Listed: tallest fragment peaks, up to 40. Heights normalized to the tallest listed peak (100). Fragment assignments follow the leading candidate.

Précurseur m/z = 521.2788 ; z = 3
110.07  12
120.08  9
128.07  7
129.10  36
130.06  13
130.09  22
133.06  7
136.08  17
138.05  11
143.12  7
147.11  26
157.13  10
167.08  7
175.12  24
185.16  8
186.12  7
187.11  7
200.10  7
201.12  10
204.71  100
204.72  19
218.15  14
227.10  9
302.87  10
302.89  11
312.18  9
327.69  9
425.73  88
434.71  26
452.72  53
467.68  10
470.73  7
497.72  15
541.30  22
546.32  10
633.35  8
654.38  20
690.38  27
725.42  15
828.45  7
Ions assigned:
ion	m/z
y1+	147.11
y2+	218.15
y6+	546.32
y7+	633.35
y8+	690.38
b5+	541.30
b6+	654.38
b6++	327.69
b7+	725.42
y1-H2O+	129.10
y1-NH3+	130.09
y2-NH3+	201.12
Call: (+26)-KSEIGIAM(ox)GSGTAVAK [0.40]
Observed mass: 1560.815 Da

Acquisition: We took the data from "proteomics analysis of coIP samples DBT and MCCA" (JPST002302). Taxonomy: Mus musculus. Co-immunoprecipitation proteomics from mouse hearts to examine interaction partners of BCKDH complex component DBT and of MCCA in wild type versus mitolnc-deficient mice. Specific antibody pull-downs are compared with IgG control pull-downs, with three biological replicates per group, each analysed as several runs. Sample conditions: treatment: anti-DBT antibody pull-down. The proteins had been digested by trypsin. Mass spectrometer Q Exactive, fragmentation HCD.